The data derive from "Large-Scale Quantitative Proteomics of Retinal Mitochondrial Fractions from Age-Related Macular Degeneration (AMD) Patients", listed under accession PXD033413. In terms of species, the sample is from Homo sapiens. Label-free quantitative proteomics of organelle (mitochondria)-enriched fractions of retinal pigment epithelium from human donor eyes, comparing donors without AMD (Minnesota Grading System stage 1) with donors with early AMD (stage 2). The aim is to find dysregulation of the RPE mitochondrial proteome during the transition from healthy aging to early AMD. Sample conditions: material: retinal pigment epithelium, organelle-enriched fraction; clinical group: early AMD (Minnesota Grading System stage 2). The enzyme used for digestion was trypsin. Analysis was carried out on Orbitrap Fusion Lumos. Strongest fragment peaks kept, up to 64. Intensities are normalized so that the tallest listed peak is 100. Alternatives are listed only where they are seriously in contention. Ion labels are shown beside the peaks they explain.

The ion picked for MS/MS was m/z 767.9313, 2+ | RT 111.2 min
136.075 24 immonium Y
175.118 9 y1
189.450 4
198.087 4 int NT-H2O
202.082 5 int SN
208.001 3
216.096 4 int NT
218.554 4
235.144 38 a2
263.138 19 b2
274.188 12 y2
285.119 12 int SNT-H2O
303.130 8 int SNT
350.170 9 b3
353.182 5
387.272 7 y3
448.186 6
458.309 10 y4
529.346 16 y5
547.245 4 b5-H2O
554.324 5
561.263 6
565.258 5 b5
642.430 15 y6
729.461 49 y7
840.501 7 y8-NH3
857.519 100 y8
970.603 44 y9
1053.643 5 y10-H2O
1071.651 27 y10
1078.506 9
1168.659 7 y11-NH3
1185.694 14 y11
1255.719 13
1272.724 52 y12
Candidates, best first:
1) VYSNTIQSLAAIVR	0.99
Precursor error: -2.2 ppm | Matched intensity: 90% | Source protein: Guanine nucleotide-binding protein G(o) subunit alpha (GNAO1, P09471) | Location: 73-86 | Protein's organism: Homo sapiens | Specificity: one end was not made by the enzyme | Order taken from the database: V1-Y2